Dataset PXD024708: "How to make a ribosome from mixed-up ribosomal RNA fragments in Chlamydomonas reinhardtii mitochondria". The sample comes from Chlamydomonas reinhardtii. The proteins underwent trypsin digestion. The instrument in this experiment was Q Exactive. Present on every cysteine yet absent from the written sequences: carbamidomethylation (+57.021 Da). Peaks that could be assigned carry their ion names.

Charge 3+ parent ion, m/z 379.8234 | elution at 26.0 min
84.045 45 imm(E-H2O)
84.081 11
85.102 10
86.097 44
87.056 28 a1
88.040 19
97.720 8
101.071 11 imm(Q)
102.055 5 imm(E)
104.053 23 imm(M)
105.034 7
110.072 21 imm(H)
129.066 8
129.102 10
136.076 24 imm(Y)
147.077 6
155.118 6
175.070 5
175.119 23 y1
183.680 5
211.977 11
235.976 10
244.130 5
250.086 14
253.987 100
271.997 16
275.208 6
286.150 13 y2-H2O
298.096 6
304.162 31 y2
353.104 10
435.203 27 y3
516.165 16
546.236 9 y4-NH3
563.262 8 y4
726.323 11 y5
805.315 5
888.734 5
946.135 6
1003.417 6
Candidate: NCHYQMER
ID confidence: 99%
Modifications: only the fixed ones | Backbone bonds with an ion: 5 of 7 | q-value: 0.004 | Source protein: Small ribosomal subunit protein uS2 (CHLREDRAFT_126059, A8IB25) | Measured neutral mass: 1136.448 Da